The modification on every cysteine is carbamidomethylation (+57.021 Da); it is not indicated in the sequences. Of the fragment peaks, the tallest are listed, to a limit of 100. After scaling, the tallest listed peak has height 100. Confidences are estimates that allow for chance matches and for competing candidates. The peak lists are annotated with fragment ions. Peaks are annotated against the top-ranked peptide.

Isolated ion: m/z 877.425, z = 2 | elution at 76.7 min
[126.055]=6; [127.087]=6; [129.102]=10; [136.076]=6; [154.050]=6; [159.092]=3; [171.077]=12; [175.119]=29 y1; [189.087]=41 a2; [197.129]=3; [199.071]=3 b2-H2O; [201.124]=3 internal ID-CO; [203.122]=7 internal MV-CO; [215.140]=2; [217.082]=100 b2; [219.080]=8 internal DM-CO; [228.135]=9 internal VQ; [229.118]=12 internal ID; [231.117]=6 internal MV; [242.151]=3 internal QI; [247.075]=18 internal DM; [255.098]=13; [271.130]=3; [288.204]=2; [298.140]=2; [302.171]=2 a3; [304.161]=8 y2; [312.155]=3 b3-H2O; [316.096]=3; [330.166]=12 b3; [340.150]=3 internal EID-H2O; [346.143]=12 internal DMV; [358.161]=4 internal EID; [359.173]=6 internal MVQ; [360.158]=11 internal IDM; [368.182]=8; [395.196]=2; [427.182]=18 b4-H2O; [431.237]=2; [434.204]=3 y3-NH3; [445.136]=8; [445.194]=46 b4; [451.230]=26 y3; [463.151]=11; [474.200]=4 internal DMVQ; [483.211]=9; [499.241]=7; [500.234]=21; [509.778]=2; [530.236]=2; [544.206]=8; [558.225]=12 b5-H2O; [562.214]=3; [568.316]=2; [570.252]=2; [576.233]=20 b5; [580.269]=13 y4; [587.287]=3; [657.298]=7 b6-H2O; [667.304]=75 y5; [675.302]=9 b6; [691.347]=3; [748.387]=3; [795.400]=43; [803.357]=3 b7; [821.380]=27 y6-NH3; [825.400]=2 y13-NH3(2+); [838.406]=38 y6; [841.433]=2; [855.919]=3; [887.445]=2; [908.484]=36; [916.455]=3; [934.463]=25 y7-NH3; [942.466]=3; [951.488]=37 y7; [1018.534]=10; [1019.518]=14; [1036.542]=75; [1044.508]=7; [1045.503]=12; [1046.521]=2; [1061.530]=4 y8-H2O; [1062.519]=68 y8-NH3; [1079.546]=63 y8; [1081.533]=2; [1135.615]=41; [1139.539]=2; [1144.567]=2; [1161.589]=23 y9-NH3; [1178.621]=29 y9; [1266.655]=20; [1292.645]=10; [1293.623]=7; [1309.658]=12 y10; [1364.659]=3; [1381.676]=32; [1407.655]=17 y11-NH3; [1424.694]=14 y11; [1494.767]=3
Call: SEIDMVQIK[Carbamyl]SEFER
Probability: 0.90
Elemental formula: C74H120N20O27S; Theoretical neutral mass: 1752.8353 Da; Share of listed intensity explained: 64%; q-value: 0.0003; Precursor neutral mass: 1752.835 Da; Order not fixed by the main ion series: S1-E2

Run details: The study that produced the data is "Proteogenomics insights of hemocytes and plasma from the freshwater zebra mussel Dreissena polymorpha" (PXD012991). Biological source: Dreissena polymorpha. Enzyme: trypsin. Instrument for these spectra: Q Exactive.